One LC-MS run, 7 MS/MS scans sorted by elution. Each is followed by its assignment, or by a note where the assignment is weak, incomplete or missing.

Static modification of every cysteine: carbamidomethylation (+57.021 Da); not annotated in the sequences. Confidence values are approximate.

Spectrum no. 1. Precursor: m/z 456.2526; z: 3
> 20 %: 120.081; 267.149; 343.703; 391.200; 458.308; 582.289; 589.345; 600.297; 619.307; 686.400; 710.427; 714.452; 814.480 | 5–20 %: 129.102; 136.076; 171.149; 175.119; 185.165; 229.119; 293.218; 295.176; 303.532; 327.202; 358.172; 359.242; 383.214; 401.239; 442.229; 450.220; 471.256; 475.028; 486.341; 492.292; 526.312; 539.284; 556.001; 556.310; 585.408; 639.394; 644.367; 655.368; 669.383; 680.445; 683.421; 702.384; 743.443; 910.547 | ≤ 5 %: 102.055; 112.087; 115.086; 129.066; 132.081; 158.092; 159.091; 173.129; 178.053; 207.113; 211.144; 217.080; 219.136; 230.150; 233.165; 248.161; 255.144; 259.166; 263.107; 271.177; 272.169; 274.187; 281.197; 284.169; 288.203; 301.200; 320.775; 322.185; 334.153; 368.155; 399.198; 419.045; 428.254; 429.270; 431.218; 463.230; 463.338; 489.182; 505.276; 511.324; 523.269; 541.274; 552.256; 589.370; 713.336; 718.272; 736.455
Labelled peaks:
* 175.119 = y1 +R
* 526.312 = y4 +LTH
* 639.394 = y5 +I
* 710.427 = y6 +A
* 910.547 = y8 +SL
* 129.066 = b2 +AG
* 158.092 = y1-NH3
* 255.144 = y4-NH3(2+)
* 102.055 = imm. E
* 112.087 = imm. R-NH3
What it could be: {"AGAAGESLAILTHR": "90%"}

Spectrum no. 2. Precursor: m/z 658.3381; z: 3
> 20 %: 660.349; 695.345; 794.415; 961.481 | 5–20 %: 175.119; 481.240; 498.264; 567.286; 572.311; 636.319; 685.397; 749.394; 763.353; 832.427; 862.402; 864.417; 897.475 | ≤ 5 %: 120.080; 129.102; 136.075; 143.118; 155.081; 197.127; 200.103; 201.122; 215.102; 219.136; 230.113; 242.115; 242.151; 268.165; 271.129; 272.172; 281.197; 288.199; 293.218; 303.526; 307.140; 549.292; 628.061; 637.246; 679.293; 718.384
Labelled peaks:
* 175.119 = y1 +R
* 288.199 = y2 +L
* 549.292 = y4 +NM[Oxidation]
* 636.319 = y5 +S
* 749.394 = y6 +L
* 864.417 = y7 +D
* 961.481 = y8 +P
* 481.240 = y8(2+)
* 572.311 = y5-CH4SO
* 685.397 = y6-CH4SO
* 897.475 = y8-CH4SO
* 498.264 = b9-NH3(2+)
* 660.349 = b12-H2O(2+)
* 201.122 = internal LS
* 215.102 = internal DV
What it could be: {"VVKIDVDENPDLSNM[Oxidation]LR": "90%"}

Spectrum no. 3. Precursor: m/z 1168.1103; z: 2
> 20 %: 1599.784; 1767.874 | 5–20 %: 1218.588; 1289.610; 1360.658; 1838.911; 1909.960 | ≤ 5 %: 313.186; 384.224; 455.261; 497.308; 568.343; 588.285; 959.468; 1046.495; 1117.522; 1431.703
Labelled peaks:
* 588.285 = y7
* 959.468 = y12
* 1046.495 = y13 +S
* 1117.522 = y14 +A
* 1218.588 = y15 +T
* 1289.610 = y16 +A
* 1360.658 = y17 +A
* 1431.703 = y18 +A
* 1599.784 = y20 +PA
* 1767.874 = y22 +PA
* 1838.911 = y23 +A
* 1909.960 = y24 +A
* 313.186 = b4
* 497.308 = b6 +LA
* 568.343 = b7 +A
What it could be: {"AAIGLAAPAPAAAATASSAAAAGAGGGNR": "90%"}

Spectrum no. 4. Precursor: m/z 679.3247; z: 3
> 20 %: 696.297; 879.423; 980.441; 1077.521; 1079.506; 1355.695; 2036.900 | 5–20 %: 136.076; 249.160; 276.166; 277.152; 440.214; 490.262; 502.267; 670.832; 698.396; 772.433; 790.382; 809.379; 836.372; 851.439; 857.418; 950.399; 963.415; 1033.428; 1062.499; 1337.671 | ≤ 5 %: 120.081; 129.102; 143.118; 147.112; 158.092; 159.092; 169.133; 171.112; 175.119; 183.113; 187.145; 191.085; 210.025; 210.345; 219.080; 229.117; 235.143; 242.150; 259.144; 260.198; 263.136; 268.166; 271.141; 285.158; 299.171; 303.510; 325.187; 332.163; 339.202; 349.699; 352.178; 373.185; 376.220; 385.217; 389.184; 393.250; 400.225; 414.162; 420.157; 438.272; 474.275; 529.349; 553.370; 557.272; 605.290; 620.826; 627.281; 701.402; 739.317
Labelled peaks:
* 147.112 = y1 +K
* 376.220 = y4 +TGA
* 490.262 = y5 +N
* 605.290 = y6 +D
* 950.399 = y9 +NCA
* 219.080 = b2 +M[Oxidation]A
* 332.163 = b3 +L
* 389.184 = b4 +G
* 502.267 = b5 +L
* 698.396 = b7 +PV
* 129.102 = y1-H2O
* 268.166 = b3-CH4SO
* 325.187 = b4-CH4SO
* 438.272 = b5-CH4SO
* 191.085 = a2
* 474.275 = a5
What it could be: {"M[Oxidation]ALGLPVAAVM[Oxidation]NCADNTGAK": "90%"}

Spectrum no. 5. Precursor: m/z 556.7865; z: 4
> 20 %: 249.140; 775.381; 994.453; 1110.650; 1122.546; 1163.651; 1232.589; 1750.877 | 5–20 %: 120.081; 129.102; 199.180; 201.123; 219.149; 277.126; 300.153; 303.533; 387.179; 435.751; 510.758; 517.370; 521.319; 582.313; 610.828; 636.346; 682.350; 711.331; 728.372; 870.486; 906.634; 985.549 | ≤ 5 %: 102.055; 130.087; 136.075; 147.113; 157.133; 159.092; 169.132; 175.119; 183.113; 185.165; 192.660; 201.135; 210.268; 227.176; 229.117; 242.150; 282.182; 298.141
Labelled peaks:
* 147.113 = y1 +K
* 521.319 = y4 +AFR
* 636.346 = y5 +D
* 994.453 = y8 +NED
* 1122.546 = y9 +K
* 682.350 = y11(2+) +LQ
* 775.381 = y13(2+) +AD
* 129.102 = y1-H2O
* 130.087 = y1-NH3
* 1232.589 = y10-H2O
* 728.372 = b13-H2O(2+)
* 219.149 = a2
* 183.113 = internal SL-H2O
* 201.123 = internal SL
* 229.117 = internal EV
* 242.150 = internal LQ
* 300.153 = internal LAD
* 102.055 = imm. E
* 120.081 = imm. F
What it could be: {"VFEVSLADLQKNEDDAFRK": "90%"}

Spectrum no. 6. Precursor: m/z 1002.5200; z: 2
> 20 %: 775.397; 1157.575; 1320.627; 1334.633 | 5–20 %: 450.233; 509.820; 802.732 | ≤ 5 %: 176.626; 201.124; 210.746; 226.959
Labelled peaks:
* 450.233 = y4
* 775.397 = y7 +PLD
* 1157.575 = y11
* 201.124 = b2 +SI
What it could be: {"SIAELGIYPAVDPLDSTSR": "90%"}

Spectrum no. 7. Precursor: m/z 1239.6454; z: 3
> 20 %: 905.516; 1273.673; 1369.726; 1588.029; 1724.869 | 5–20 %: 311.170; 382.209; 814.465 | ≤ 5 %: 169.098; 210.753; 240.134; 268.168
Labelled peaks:
* 1369.726 = y13
* 1724.869 = y16 +PEE
* 169.098 = b2 +AP
* 240.134 = b3 +A
* 311.170 = b4 +A
* 382.209 = b5 +A
* 905.516 = b10
* 1273.673 = b14
* 268.168 = internal APV
What it could be: {"APAAAPVVEVPAAEPVAAPAAAAPEEPVVDEGPSLESLK": "60%"}

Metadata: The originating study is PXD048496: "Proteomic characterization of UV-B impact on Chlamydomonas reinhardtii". The sample originates from Chlamydomonas reinhardtii. Recorded for this sample: material: cells, membrane-enriched pellet; treatment: control (UV-B blocked); time: 16 h; medium: High Salt Medium. Peptides were produced with trypsin as the protease. MS/MS acquired on Q Exactive HF.